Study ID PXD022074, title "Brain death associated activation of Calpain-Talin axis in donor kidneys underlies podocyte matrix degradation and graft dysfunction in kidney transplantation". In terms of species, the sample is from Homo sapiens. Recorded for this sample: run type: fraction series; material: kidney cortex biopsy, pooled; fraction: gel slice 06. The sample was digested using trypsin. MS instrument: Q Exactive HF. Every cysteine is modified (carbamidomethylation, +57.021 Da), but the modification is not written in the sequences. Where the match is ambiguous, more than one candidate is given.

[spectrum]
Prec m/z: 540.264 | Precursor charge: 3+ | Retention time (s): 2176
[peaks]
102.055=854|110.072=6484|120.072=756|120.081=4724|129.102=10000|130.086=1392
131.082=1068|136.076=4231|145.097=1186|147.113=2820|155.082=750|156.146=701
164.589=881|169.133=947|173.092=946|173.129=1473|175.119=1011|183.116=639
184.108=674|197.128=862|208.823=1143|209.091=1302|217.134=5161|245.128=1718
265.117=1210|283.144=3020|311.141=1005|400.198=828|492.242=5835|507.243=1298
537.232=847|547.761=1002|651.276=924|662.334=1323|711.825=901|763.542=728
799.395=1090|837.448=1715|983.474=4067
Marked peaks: {"y1": 147.113, "y6": 662.334, "y7": 799.395, "y7²⁺": 400.198, "y9": 983.474, "y9²⁺": 492.242, "y12²⁺": 711.825, "b2": 197.128, "y1-H2O": 129.102, "y1-NH3": 130.086, "y10-H2O²⁺": 547.761, "a2": 169.133, "int. PF-CO": 217.134, "int. PF": 245.128, "int. PFYE": 537.232, "int. PSHAEE": 651.276, "immonium E": 102.055, "immonium H": 110.072, "immonium F": 120.081, "immonium Y": 136.076}
Call: VPFYEPSHAEEVSK (probable)
Formula: C74H107N17O24
Share of listed intensity explained: 72%
Bond coverage: 5 of 13
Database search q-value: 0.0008
Source protein: Ectonucleotide pyrophosphatase/phosphodiesterase family member 3 (ENPP3, O14638)
Precursor neutral mass: 1617.770 Da
Order not shown by the fragments: V1-P2, F3-E5, P6-S7, A9-S13